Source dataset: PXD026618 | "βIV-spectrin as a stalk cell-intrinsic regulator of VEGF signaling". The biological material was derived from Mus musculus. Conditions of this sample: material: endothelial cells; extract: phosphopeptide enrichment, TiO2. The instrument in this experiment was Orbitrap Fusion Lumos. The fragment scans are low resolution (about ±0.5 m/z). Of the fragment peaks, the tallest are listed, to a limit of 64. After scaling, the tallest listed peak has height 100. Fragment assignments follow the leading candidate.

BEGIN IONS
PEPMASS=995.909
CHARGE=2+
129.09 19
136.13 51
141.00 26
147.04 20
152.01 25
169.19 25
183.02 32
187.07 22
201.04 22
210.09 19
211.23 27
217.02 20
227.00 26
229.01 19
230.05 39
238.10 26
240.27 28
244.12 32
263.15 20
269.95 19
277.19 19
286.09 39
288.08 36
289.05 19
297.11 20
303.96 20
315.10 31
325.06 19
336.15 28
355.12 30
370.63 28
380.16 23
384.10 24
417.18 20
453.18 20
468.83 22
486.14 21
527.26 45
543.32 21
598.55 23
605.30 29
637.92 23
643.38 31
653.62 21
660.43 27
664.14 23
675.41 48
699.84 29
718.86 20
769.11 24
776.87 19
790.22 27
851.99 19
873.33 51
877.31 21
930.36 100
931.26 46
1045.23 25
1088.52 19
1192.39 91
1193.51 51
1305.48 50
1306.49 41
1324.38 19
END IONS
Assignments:
288.08 → y2 +LR
417.18 → y3 +E
675.41 → y5 +EE
790.22 → y6 +D
930.36 → y8-H3PO4
1045.23 → y9-H3PO4
1192.39 → y10-H3PO4
1305.48 → y11-H3PO4
286.09 → b3-NH3
931.26 → y8-H3PO4 isotope
1193.51 → y10-H3PO4 isotope
1306.49 → y11-H3PO4 isotope
Candidate sequences:
  GMNDGLLFDAS[+79.9663]DEEELR (99%)
Modified residues: phosphorylation on S11 | Molecular formula: C79H124N21O35PS | Protein: Fasciculation and elongation protein zeta-2 (Fez2, Q6TYB5) | Organism: Mus musculus | Stretches of unproven order: G1-S11, L16-R17